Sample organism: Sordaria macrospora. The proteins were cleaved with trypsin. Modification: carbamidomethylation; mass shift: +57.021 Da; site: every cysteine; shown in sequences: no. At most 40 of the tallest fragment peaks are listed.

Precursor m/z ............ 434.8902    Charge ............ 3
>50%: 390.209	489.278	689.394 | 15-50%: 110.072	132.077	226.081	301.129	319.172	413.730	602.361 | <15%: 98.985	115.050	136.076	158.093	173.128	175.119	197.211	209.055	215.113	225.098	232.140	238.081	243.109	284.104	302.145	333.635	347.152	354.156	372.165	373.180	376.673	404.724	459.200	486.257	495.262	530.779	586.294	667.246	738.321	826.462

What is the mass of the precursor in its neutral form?
The expression (m/z − 1.00728) × 3 evaluates to 1301.649 Da.

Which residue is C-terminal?
R (arginine).

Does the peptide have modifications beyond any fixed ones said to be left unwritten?
Nope.

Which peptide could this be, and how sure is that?
NQAYHSIVASGR [confident, 99%]

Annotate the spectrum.
390.21,y4
489.28,y5
689.39,y7
319.17,y3
110.07,imm(H)
413.73,y8(2+)
602.36,y6
226.08,b2-NH3
301.13,int YH
404.72,y8-H2O(2+)
243.11,b2
175.12,y1
225.10,b2-H2O
495.26,y9(2+)
302.15,y3-NH3
372.17,int AYH
136.08,imm(Y)
215.11,a2
158.09,y1-NH3
232.14,y2
586.29,y11-NH3(2+)
530.78,y10(2+)
459.20,b4-H2O
373.18,y4-NH3
486.26,y9-H2O(2+)

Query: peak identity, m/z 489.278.
The peak at m/z 489.278 comes from y5, that is, the last 5 residues (VASGR), charge 1+.

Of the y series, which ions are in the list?
y1, y2, y3, y4, y5, y6, y7, y8, y9 and y10.

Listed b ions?
b2.